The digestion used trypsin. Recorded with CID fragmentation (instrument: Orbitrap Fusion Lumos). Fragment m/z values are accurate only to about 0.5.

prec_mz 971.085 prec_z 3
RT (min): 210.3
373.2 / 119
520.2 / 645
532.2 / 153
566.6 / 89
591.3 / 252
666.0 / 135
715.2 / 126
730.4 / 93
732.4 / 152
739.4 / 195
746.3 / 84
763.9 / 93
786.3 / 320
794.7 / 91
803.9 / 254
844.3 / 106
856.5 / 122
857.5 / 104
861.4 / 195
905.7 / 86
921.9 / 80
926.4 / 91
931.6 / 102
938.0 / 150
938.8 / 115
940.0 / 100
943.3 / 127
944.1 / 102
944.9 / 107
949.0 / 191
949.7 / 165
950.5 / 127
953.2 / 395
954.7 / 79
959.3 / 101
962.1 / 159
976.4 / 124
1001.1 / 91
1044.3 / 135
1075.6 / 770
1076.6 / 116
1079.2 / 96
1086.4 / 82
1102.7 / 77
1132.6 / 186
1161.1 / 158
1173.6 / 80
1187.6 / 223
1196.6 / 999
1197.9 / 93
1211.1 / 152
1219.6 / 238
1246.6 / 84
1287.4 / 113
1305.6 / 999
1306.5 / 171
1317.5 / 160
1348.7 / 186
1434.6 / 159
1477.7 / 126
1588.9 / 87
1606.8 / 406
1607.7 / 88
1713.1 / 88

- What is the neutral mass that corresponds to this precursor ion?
  2910.233 Da. Working: subtract the proton mass 1.00728 from the m/z, then multiply by 3.

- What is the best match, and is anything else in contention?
  [TMT6plex]-EM[Oxidation]LLEDVGSEEEPEEDDEAPFQE (99%)

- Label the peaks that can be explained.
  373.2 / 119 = ?
520.2 / 645 = y4
532.2 / 153 = ?
566.6 / 89 = ?
591.3 / 252 = y5
666.0 / 135 = ?
715.2 / 126 = ?
730.4 / 93 = b11-H2O++
732.4 / 152 = b4
739.4 / 195 = b11++
746.3 / 84 = ?
763.9 / 93 = ?
786.3 / 320 = ?
794.7 / 91 = ?
803.9 / 254 = b12++
844.3 / 106 = ?
856.5 / 122 = ?
857.5 / 104 = ?
861.4 / 195 = b5
905.7 / 86 = ?
921.9 / 80 = ?
926.4 / 91 = ?
931.6 / 102 = ?
938.0 / 150 = ?
938.8 / 115 = ?
940.0 / 100 = ?
943.3 / 127 = ?
944.1 / 102 = ?
944.9 / 107 = ?
949.0 / 191 = ?
949.7 / 165 = ?
950.5 / 127 = ?
953.2 / 395 = ?
954.7 / 79 = ?
959.3 / 101 = ?
962.1 / 159 = ?
976.4 / 124 = b6
1001.1 / 91 = ?
1044.3 / 135 = ?
1075.6 / 770 = b7
1076.6 / 116 = b7 M+1
1079.2 / 96 = ?
1086.4 / 82 = ?
1102.7 / 77 = ?
1132.6 / 186 = b8
1161.1 / 158 = b18++
1173.6 / 80 = ?
1187.6 / 223 = b19-H2O++
1196.6 / 999 = b19++
1197.9 / 93 = ?
1211.1 / 152 = ?
1219.6 / 238 = b9
1246.6 / 84 = ?
1287.4 / 113 = ?
1305.6 / 999 = y11
1306.5 / 171 = y11 M+1
1317.5 / 160 = ?
1348.7 / 186 = b10
1434.6 / 159 = y12
1477.7 / 126 = b11
1588.9 / 87 = ?
1606.8 / 406 = b12
1607.7 / 88 = b12 M+1
1713.1 / 88 = ?

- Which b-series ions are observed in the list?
  b4, b5, b6, b7, b8, b9, b10, b11, b12, b18 and b19.

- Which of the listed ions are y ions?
  y4, y5, y11 and y12.

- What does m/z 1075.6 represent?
  What appears at m/z 1075.6 is b7, namely the first 7 residues (EMLLEDV), charge 1+.